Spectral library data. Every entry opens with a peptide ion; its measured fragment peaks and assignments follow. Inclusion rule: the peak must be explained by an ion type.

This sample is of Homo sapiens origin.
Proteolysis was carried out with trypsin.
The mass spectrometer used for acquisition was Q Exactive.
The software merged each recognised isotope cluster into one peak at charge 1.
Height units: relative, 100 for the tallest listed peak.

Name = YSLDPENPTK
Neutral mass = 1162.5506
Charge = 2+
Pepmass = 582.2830
mass/charge|rel. int.|Annotation
129.103|10|y1-H2O
130.087|4|y1-NH3
136.076|100|imm Y
147.113|10|y1
171.113|6|int PT-CO
173.129|11|int SL-CO
183.113|4|int SL-H2O
199.108|8|int PT
201.124|12|int SL
213.088|2|int DP
223.108|42|a2
227.103|5|int PE
229.119|4|int LD
233.093|9|b2-H2O
248.160|3|y2
251.103|26|b2
316.150|6|int SLD
327.203|4|y3-H2O
341.146|11|int PEN
345.215|33|y3
346.176|5|b3-H2O
442.229|6|y4-NH3
459.256|17|y4
479.211|2|b4
588.297|3|y5
668.331|3|y6-NH3
685.352|86|y6
800.379|10|y7
913.462|8|y8
1000.492|7|y9
ID confidence: 99%

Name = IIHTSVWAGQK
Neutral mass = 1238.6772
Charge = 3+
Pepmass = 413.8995
mass/charge|rel. int.|Annotation
101.071|11|imm Q
110.072|30|imm H
129.103|100|y1-H2O
130.087|26|y1-NH3
147.113|37|y1
159.092|73|imm W
199.181|8|a2
257.124|4|int AGQ
257.162|5|y2-H2O
258.146|8|y2-NH3
315.166|4|y3-NH3
332.194|25|y3
364.236|14|b3
403.231|44|y4
465.284|4|b4
534.306|14|b5-H2O
552.316|5|b5
572.283|18|y5-NH3
589.309|13|y5
633.376|12|b6-H2O
ID confidence: 99%